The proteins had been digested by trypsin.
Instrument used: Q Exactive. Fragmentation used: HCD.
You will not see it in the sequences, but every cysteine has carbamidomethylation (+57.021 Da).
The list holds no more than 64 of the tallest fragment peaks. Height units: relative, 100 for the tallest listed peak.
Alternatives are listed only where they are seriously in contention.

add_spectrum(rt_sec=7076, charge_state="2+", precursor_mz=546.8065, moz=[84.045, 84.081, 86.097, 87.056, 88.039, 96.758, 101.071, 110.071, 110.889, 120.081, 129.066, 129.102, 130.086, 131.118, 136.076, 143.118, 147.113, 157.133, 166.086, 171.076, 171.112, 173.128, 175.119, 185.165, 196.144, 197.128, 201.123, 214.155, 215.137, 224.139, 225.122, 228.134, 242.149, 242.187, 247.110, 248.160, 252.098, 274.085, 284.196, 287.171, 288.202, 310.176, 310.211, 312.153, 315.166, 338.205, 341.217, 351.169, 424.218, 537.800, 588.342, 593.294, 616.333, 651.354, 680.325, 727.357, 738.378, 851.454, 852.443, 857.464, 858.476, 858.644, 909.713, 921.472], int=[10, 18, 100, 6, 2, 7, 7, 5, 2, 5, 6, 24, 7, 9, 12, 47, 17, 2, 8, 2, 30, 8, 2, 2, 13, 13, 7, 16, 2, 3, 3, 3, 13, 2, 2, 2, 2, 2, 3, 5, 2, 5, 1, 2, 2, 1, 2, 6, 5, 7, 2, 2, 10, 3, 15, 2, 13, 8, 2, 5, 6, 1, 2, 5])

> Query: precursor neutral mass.
First m/z − 1.00728, then × 2: 1091.598 Da.

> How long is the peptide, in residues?
Residues: 9.

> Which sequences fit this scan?
QIISNLNYK
Est. probability: 99%

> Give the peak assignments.
84.045 immonium Q-NH3, 84.081 immonium K-NH3, 86.097 immonium L/I, 87.056 immonium N, 101.071 a1, 129.102 y1-H2O, 130.086 y1-NH3, 136.076 immonium Y, 147.113 y1, 173.128 internal IS-CO, 201.123 internal IS, 214.155 a2, 224.139 b2-H2O, 225.122 b2-NH3, 228.134 internal NL, 242.149 b2, 310.176 y2, 315.166 internal ISN, 338.205 b3-NH3, 424.218 y3, 537.800 p-H2O^2, 738.378 y6, 851.454 y7
Probable co-eluting peptide: AVLQSLEGM[Oxidation]K (2+, m/z 546.29): 171.112 b2, 284.196 b3, 351.169 y3, 593.294 y5, 680.325 y6, 921.472 y8